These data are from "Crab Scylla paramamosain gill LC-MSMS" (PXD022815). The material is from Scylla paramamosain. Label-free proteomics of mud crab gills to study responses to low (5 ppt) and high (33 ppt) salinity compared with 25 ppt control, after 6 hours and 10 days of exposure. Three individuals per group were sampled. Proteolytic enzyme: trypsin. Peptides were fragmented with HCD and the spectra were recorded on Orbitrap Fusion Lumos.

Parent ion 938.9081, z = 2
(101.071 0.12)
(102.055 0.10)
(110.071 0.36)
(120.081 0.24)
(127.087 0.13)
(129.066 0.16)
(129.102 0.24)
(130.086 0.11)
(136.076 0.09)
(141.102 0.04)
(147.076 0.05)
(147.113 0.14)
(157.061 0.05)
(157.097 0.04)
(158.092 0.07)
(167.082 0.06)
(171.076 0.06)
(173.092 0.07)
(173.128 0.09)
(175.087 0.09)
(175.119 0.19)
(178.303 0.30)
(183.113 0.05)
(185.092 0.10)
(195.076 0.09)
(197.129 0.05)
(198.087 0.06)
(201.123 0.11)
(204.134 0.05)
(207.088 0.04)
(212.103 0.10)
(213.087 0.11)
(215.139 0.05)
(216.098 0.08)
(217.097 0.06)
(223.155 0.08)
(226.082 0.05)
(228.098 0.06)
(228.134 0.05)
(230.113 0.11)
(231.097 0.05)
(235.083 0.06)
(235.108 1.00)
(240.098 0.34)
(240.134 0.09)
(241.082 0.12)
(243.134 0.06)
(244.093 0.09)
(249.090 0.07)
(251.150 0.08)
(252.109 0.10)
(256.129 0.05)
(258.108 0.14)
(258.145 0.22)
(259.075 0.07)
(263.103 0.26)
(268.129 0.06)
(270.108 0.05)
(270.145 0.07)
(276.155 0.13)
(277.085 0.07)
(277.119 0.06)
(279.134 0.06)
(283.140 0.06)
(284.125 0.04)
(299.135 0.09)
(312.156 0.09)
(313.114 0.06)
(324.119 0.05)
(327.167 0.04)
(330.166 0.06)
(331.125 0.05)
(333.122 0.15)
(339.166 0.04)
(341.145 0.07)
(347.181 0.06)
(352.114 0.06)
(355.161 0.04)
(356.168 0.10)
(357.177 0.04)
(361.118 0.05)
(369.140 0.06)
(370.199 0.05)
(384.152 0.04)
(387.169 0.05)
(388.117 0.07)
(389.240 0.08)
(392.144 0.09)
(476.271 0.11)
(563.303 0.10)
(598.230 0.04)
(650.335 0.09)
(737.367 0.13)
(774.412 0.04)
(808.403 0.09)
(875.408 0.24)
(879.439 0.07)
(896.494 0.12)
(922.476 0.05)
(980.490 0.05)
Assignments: y1 +K at 147.113, y2 +E at 276.155, y3 +L at 389.240, y4 +S at 476.271, y5 +S at 563.303, y6 +S at 650.335, y7 +S at 737.367, y8 +A at 808.403, y9 +A at 879.439, y10 +T at 980.490, b2 +DF at 263.103, b3 +E at 392.144, y1-H2O at 129.102, y1-NH3 at 130.086, y2-H2O at 258.145, a2 at 235.108, internal-AAS-H2O at 212.103, internal-AAS at 230.113, internal-SLE-H2O at 312.156, internal-SLE at 330.166, immonium Q at 101.071, immonium E at 102.055, immonium F at 120.081
Suggested sequence: DFEQEM(+15.99)TTAASSSSLEK 99%
Modifications: oxidation on M6
Calculated mass: 1875.8044 Da
Share of listed intensity explained: 37%
Cleavages seen: 12 of 16
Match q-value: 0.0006
Precursor neutral mass: 1875.802 Da
Specificity: one end was not made by the enzyme